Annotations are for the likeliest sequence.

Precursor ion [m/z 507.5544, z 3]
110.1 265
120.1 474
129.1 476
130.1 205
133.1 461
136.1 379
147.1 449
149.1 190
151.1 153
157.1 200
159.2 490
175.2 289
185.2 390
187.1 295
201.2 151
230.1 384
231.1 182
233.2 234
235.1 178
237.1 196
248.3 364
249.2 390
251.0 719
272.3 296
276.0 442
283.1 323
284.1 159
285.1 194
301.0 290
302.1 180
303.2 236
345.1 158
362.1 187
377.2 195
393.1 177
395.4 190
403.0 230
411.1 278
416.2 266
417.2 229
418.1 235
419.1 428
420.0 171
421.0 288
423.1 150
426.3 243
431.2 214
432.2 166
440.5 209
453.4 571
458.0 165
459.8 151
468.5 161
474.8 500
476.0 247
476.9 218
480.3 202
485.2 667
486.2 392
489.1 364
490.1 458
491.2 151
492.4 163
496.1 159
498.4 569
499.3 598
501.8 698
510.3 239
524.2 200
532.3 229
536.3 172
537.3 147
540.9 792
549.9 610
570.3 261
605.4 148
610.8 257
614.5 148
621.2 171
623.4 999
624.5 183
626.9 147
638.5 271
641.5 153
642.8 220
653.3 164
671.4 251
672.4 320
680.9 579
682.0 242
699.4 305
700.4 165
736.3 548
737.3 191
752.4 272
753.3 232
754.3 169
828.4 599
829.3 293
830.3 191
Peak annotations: 147.1 (y1); 248.3 (y2); 411.1 (y3); 510.3 (y4); 638.5 (y5); 752.4 (y6); 485.2 (y8^2); 549.9 (y9^2); 623.4 (y10^2); 680.9 (y11^2); 276.0 (b2); 423.1 (b3); 129.1 (y1-H2O); 133.1 (a1); 501.8 (precursor-H2O^3); 120.1 (F immonium); 136.1 (Y immonium)
Peptide candidates:
- C(+57.02)DFEGC(+57.02)NKVYTK (high)
Mods: carbamidomethylation on C1 and carbamidomethylation on C6 | Precursor error: -1.4 ppm | Cleavages seen: 10 of 11 | Protein's organism: Mus musculus | Residues whose order the peaks leave open: G5-C6

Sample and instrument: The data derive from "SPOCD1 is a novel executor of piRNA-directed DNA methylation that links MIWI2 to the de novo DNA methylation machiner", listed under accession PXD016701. The sample under study is from Mus musculus. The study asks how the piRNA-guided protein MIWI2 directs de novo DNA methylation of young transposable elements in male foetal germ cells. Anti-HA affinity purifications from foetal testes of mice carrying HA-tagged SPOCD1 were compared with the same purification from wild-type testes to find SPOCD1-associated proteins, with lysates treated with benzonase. The digesting enzyme was trypsin. Recorded with HCD fragmentation (instrument: Orbitrap Fusion Lumos). Expect fragment mass errors of up to 0.5 m/z.